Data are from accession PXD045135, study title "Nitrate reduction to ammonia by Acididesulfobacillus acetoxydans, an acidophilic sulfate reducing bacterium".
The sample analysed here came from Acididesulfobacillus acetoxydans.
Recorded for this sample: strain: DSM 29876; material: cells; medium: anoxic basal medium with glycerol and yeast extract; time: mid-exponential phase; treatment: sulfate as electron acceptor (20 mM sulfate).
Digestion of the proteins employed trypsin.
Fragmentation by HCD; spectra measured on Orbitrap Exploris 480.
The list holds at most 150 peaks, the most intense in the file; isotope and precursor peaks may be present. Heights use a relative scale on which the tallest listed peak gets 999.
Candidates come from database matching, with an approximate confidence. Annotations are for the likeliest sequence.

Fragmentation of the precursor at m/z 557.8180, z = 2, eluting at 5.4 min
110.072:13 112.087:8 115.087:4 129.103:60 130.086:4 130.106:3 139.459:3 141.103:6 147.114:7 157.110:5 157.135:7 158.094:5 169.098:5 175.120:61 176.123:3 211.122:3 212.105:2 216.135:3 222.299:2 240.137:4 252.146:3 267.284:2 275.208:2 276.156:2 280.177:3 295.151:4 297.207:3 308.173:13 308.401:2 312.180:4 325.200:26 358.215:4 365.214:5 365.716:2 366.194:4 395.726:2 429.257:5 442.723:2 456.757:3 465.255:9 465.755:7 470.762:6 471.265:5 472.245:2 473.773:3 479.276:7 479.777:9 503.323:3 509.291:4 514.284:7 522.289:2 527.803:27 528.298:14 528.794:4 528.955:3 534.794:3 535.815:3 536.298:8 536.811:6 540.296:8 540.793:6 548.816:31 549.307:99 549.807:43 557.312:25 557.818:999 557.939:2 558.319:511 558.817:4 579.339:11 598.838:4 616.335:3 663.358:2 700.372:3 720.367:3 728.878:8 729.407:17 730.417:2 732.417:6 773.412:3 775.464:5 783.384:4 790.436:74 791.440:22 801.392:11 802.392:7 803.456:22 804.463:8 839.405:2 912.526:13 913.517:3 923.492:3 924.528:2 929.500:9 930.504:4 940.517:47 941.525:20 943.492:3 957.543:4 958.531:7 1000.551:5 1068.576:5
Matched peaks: y1 at 175.120 | y2 at 312.180 | y5 at 579.339 | y7 at 790.436 | y7++ at 395.726 | y8++ at 473.773 | y9++ at 509.291 | b2 at 169.098 | b3 at 325.200 | b5 at 536.298 | b7 at 732.417 | b8 at 803.456 | b9 at 940.517 | b9++ at 470.762 | y1-H2O at 157.110 | y1-NH3 at 158.094 | y2-NH3 at 295.151 | y3-NH3 at 366.194 | y4-NH3 at 465.255 | y7-NH3 at 773.412 | y9-NH3 at 1000.551 | b3-NH3 at 308.173 | b9-NH3 at 923.492 | a2 at 141.103 | a3 at 297.207 | a8 at 775.464 | a9 at 912.526 | precursor-H2O++ at 548.816 | precursor-NH3++ at 549.307 | precursor++ at 557.818 | int. PN at 212.105 | immonium H at 110.072 | immonium R-NH3 at 112.087 | y1 M+1 at 176.123 | b9++ M+1 at 471.265 | precursor-NH3++ M+1 at 549.807 | precursor++ M+1 at 558.319 | precursor++ M+2 at 558.817 | y7 M+1 at 791.440 | b8 M+1 at 804.463 | b9 M+1 at 941.525
Putative peptide: PARPNPVAHR
Posterior probability: 99%
Modifications: none
Elemental formula: C48H79N19O12
Mass error: +5.3 ppm
Observed mass: 1113.621 Da